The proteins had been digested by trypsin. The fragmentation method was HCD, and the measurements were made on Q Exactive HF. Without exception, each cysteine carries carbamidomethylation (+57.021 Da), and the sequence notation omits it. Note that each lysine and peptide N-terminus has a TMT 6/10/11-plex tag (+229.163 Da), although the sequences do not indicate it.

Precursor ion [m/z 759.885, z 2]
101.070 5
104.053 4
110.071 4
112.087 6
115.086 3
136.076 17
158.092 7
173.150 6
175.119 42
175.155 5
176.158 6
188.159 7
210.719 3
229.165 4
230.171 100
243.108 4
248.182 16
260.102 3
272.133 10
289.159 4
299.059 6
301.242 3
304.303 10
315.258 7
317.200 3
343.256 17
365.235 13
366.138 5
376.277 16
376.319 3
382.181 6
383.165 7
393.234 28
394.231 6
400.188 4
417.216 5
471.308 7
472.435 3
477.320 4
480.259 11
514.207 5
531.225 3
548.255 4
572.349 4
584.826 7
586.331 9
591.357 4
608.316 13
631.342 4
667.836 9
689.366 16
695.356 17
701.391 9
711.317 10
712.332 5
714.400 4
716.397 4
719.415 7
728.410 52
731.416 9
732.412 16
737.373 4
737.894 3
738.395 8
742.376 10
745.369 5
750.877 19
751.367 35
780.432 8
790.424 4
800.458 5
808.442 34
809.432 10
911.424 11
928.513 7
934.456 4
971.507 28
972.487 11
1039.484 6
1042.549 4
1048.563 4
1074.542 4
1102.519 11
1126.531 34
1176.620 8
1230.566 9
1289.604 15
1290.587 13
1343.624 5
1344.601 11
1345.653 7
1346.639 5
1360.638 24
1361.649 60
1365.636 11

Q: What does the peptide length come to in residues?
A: It contains 10 residues.

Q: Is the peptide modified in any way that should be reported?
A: No reportable modification.

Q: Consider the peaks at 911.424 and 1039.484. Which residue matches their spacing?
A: The difference is 128.060, which corresponds to glutamine (Q), residue mass 128.059.

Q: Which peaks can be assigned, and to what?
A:
- 175.119: y1 +R
- 289.159: y2 +N
- 417.216: y3 +Q
- 548.255: y4 +M
- 711.317: y5 +Y
- 911.424: y7 +SI
- 1039.484: y8 +Q
- 1126.531: y9 +S
- 393.234: b1 +Y
- 480.259: b2 +S
- 608.316: b3 +Q
- 695.356: b4 +S
- 808.442: b5 +I
- 971.507: b6 +Y
- 1102.519: b7 +M
- 1230.566: b8 +Q
- 158.092: y1-NH3
- 272.133: y2-NH3
- 400.188: y3-NH3
- 531.225: y4-NH3
- 790.424: b5-H2O
- 365.235: a1
- 780.432: a5
- 1074.542: a7
- 750.877: parent-H2O(2+)
- 751.367: parent-NH3(2+)
- 101.070: immonium Q
- 104.053: immonium M
- 112.087: immonium R-NH3
- 136.076: immonium Y

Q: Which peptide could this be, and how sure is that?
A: YSQSIYMQNR [confident, 99%]

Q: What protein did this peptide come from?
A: Plakophilin-2 (Pkp2, F1M7L9), residues 559 to 568.

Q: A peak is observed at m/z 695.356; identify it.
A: The peak at m/z 695.356 is assigned to b4, which represents the first 4 residues (YSQS), charge 1+.

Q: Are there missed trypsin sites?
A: No missed sites.

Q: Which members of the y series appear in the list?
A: y1, y2, y3, y4, y5, y7, y8 and y9.